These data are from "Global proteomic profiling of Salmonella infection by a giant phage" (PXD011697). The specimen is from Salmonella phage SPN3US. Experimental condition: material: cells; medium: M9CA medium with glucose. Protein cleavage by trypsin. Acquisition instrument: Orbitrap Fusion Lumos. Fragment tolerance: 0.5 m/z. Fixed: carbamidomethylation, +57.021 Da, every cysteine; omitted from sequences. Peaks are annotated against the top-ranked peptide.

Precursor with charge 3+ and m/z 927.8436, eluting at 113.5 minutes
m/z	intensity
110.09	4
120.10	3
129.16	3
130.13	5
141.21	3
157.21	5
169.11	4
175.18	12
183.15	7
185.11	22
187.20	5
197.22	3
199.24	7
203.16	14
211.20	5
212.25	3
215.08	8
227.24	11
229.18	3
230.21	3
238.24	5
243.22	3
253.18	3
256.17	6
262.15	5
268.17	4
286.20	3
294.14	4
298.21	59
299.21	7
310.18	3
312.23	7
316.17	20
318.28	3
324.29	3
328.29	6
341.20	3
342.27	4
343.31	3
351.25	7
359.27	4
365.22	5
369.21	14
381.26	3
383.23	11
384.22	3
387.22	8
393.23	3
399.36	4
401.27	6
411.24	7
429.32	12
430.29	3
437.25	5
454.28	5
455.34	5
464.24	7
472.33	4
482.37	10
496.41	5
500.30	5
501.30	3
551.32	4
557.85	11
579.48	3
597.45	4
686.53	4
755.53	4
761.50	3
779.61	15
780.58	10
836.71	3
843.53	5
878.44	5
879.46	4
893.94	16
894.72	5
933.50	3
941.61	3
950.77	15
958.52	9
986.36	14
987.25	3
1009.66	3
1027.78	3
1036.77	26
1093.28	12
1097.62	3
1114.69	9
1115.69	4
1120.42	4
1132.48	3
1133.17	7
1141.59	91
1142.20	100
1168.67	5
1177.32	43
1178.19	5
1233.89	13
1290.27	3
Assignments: 175.18 -> y1 | 185.11 -> b2-H2O | 203.16 -> b2 | 298.21 -> b3-H2O | 316.17 -> b3 | 429.32 -> b4 | 482.37 -> b5-H2O | 500.30 -> b5 | 557.85 -> y9++ | 597.45 -> b6 | 686.53 -> y12++ | 779.61 -> y13++ | 893.94 -> y15++ | 950.77 -> y16++ | 958.52 -> y8 | 986.36 -> y17++ | 1036.77 -> y18++ | 1093.28 -> y19++ | 1097.62 -> y9-NH3 | 1114.69 -> y9 | 1115.69 -> y9 iso1 | 1141.59 -> y20++ | 1177.32 -> y21++ | 1233.89 -> y22++ | 1290.27 -> y23++
Peptide candidates:
  TTLLAPLTALTQWAADRPALQTLCR (prob. 0.99)
Modifications: only the fixed ones
Monoisotopic mass: 2780.5007 Da
Precursor error: +3.0 ppm
Precursor neutral mass: 2780.509 Da